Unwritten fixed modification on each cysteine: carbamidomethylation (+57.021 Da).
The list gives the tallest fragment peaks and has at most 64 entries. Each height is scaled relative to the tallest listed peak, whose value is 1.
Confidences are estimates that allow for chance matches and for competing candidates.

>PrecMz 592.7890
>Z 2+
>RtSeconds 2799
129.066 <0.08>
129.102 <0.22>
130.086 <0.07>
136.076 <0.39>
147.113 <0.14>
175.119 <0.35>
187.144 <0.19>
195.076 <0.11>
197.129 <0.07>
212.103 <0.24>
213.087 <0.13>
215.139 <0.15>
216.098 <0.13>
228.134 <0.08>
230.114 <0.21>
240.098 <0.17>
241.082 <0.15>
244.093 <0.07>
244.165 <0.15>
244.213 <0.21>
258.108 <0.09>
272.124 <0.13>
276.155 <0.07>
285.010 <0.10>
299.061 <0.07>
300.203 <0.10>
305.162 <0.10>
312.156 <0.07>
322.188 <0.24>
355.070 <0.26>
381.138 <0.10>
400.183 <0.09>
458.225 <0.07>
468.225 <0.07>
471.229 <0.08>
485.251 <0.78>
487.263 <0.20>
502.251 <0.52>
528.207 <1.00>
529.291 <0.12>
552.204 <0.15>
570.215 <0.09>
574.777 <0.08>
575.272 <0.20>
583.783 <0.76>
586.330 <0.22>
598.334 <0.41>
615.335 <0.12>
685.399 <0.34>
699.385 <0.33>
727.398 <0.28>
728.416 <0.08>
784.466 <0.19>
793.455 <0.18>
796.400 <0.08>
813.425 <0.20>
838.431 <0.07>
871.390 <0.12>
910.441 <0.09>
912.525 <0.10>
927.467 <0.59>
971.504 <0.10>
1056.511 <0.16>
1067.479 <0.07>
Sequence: QENNTIYFR [high, 99%]
PTMs: none
Precursor error: +1.1 ppm
Backbone bonds with an ion: 8 of 8
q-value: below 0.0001
Source protein: Uncharacterized protein (EHI_015230, C4M0W1)
What each peak is: y1 = 175.119; y2 = 322.188; y3 = 485.251; y4 = 598.334; y5 = 699.385; y6 = 813.425; y7 = 927.467; y8 = 1056.511; b2 = 258.108; y2-NH3 = 305.162; y3-NH3 = 468.225; y6-NH3 = 796.400; y7-NH3 = 910.441; b2-H2O = 240.098; b2-NH3 = 241.082; b5-NH3 = 570.215; a2 = 230.114; p-H2O²⁺ = 583.783; internal-NT = 216.098; internal-EN = 244.093; Y immonium = 136.076
Another precursor seems to contribute: ITNEIIPEEK/2 at m/z 593.32, with y1 = 147.113; b2 = 215.139; y2 = 276.155; b4 = 458.225; y4 = 502.251; y5 = 615.335; y6 = 728.416; y8 = 971.504

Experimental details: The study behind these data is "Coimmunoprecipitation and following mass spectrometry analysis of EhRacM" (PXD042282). Sample species: Entamoeba histolytica HM-1:IMSS. The protease here was trypsin. MS instrument: Orbitrap Fusion Lumos.